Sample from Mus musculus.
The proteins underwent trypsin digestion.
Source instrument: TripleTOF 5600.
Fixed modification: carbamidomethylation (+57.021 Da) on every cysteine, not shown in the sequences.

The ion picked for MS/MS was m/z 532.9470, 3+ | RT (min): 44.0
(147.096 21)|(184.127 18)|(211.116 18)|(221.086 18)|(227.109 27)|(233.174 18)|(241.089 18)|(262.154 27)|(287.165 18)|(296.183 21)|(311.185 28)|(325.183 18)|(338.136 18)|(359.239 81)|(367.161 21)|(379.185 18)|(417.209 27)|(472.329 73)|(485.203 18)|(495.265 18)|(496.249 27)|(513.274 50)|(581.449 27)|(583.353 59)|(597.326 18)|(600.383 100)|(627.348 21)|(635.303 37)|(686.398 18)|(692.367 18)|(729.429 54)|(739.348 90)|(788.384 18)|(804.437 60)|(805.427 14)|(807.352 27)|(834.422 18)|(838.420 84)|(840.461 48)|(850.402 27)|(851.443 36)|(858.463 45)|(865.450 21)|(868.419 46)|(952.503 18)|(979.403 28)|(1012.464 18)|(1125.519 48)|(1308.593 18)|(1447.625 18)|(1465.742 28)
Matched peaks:
m/z 359.239: y3
m/z 472.329: y4
m/z 600.383: y5
m/z 729.429: y6
m/z 858.463: y7
m/z 513.274: b5
m/z 739.348: b7
m/z 868.419: b8
m/z 1125.519: b10
m/z 583.353: y5-NH3
m/z 840.461: y7-H2O
m/z 495.265: b5-H2O
m/z 496.249: b5-NH3
m/z 850.402: b8-H2O
ID: TPNLSPEEEQLALR, probability 0.90
Mods: none; Molecular formula: C68H113N19O25; Precursor mass error: +2.3 ppm; Explained intensity: 46%; Bonds covered: 6 of 13; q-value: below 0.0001; Species: Mus musculus; Measured neutral mass: 1595.819 Da; Order not fixed by the main ion series: T1-S5, P6-E7, A12-R14